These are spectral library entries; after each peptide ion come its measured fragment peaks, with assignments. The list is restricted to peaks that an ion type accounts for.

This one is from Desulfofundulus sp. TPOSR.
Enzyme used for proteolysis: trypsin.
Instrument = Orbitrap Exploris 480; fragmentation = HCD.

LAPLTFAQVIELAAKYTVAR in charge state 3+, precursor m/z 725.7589
136.0753	16	Y immonium
157.1346	23	a2
175.1211	10	y1
183.1508	55	int(PL-CO)
185.1296	19	b2
211.1455	41	int(PL)
213.1613	13	int(VI)
312.1950	27	int(PLT)
609.3381	18	y5
664.3853	44	y18+++
664.7162	65	y18+++ 13C
731.4269	20	y13++
766.9493	33	y14++
808.4684	17	y7
840.4847	30	y15++
840.9836	42	y15++ 13C
879.5131	31	y8
891.0071	100	y16++
947.5488	19	y17++
992.5910	16	y9
996.0695	19	y18++
1121.6398	22	y10
1234.7219	32	y11
Estimated confidence: 99%

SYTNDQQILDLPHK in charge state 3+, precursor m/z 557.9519
101.0713	10	Q immonium
110.0720	4	H immonium
129.1027	11	y1-H2O
130.0873	4	y1-NH3
136.0764	21	Y immonium
147.1139	6	y1
198.0877	2	int(TN-H2O)
207.1255	3	int(PH-CO)
216.0991	9	int(TN)
223.1087	100	a2
230.0791	3	int(ND)
235.1193	11	int(PH)
244.0936	3	int(DQ)
251.1039	14	b2
257.1279	2	int(QQ)
266.1636	4	y2-H2O
284.1729	10	y2
331.1266	7	int(TND)
352.1521	2	b3
361.7157	4	y6++
363.2149	6	y3-H2O
372.1525	3	int(DQQ)
381.2262	43	y3
418.2556	2	y7++
459.1833	5	int(TNDQ)
486.1989	3	int(NDQQ)
494.3108	17	y4
537.3103	3	y9-H2O++
537.8070	5	y9-NH3++
563.2106	3	b5-H2O
581.2202	2	b5
591.3271	3	y5-H2O
609.3379	24	y5
691.2648	4	b6-H2O
704.4144	3	y6-H2O
711.3799	4	y12++
722.4229	42	y6
819.3359	5	b7-H2O
835.5059	19	y7
837.3372	3	b7
946.5368	6	y8-NH3
963.5624	6	y8
1091.6221	3	y9
1206.6637	5	y10
Estimated confidence: 99%

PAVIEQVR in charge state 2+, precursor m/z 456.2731
101.0716	2	Q immonium
102.0554	5	E immonium
141.1028	50	a2
143.1185	3	int(AV-CO)
169.0977	81	b2
171.1130	3	int(AV)
175.1197	12	y1
185.1661	5	int(VI-CO)
213.1604	2	int(VI)
257.1626	2	y2-NH3
268.1667	23	b3
274.1870	3	y2
402.2471	10	y3
447.2702	5	prec-H2O++
531.2923	39	y4
644.3746	74	y5
743.4434	100	y6
814.4811	84	y7
Estimated confidence: 99%

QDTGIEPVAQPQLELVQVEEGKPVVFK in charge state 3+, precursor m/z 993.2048
226.1194	17	int(QP)
243.1349	20	int(IE)
244.0934	23	b2
272.1617	16	int(TGI)
294.1845	24	y2
385.1417	38	b4-NH3
396.2284	35	int(PVAQ)
402.1624	37	b4
468.2445	18	int(PQLE)
498.2240	18	b5-NH3
515.2488	37	b5
589.3724	74	y5
626.2783	38	b6-H2O
627.2677	20	b6-NH3
644.2948	40	b6
774.4955	32	y7
903.5253	20	y8
970.0561	100	y17++
1025.5753	22	y18-NH3++
1032.5709	47	y9
1039.5128	19	b10
1069.6180	29	y19++
1070.1119	43	y19++ 13C
1131.6523	32	y10
1167.6731	95	y21++
1232.1804	39	y22++
1259.7272	36	y11
1358.7842	29	y12
1471.8384	23	y13
1939.1321	25	y17
Estimated confidence: 99%

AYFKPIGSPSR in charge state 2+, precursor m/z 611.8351
120.0814	10	F immonium
136.0767	5	Y immonium
175.1195	3	y1
207.1136	10	a2
235.1084	16	b2
276.1721	20	int(FK)
342.1787	1	y3-NH3
357.2024	5	y7++
359.2087	1	y3
382.1801	4	b3
412.7382	2	y8-NH3++
421.2494	7	y8++
446.2357	1	y4
494.7876	2	y9++
503.2593	6	y5
576.3202	2	y10++
616.3459	3	y6
695.3859	3	y7-H2O
696.3759	2	y7-NH3
713.3967	100	y7
841.4958	9	y8
988.5616	8	y9
Estimated confidence: 99%